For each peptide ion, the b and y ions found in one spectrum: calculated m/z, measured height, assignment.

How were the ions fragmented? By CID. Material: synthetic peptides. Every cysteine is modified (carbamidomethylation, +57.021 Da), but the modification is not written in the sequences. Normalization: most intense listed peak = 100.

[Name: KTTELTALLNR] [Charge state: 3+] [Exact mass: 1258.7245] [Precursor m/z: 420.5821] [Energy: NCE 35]
402.246,100% "y3"
429.750,38% "b8²⁺"
515.330,37% "y4"
289.162,28% "y2"
745.409,26% "b7"
486.292,25% "b9²⁺"
258.169,17% "y4²⁺"
293.687,16% "y5²⁺"
586.367,16% "y5"
373.208,15% "b7²⁺"
337.690,12% "b6²⁺"
573.324,11% "b5"
674.372,11% "b6"
344.211,10% "y6²⁺"
400.753,6% "y7²⁺"
858.493,5% "b8"
175.119,4% "y1"
201.627,4% "y3²⁺"
543.314,4% "b10²⁺"
287.166,3% "b5²⁺"
331.198,3% "b3"
460.240,3% "b4"
687.415,2% "y6"
566.322,1% "y10²⁺"

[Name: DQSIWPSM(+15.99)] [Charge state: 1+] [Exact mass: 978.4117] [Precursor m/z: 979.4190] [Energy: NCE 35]
536.217,100% "y4"
350.138,98% "y3"
630.288,55% "b5"
814.373,16% "b7"
864.392,16% "y7"
736.333,13% "y6"
649.301,8% "y5"
727.341,8% "b6"
444.209,4% "b4"

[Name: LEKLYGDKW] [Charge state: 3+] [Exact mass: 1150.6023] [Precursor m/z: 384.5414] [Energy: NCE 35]
519.766,100% "y8²⁺"
455.245,62% "y7²⁺"
505.241,19% "y4"
243.134,8% "b2"
668.304,6% "y5"
484.313,5% "b4"
781.388,5% "y6"
205.097,4% "y1"
334.656,4% "y5²⁺"
448.219,4% "y3"
324.192,3% "b5²⁺"
333.192,3% "y2"
371.229,2% "b3"
474.263,2% "b8²⁺"

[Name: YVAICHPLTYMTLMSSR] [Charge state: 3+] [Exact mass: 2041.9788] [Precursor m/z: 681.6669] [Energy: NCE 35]
891.425,100% "b15²⁺"
480.223,15% "y4"
798.870,11% "y13²⁺"
855.412,10% "y14²⁺"
694.355,9% "y6"
263.139,7% "b2"
725.846,7% "b12²⁺"
782.389,7% "b13²⁺"
593.308,6% "y5"
349.183,4% "y3"
825.396,3% "y7"
334.176,2% "b3"
609.802,2% "b10²⁺"
650.325,2% "y11²⁺"
718.855,2% "y12²⁺"
847.909,2% "b14²⁺"
940.465,1% "y16²⁺"
988.459,1% "y8"
1055.534,1% "b9"

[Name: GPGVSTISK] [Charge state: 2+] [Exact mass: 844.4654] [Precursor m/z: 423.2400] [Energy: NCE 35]
535.309,100% "y5"
691.398,62% "y7"
311.171,35% "b4"
394.729,25% "y8²⁺"
155.081,11% "b2"
448.277,9% "y4"
634.377,9% "y6"
212.103,8% "b3"
234.145,7% "y2"
398.203,4% "b5"
347.229,3% "y3"
612.335,3% "b7"
147.113,2% "y1"
499.251,2% "b6"
699.367,2% "b8"
346.203,1% "y7²⁺"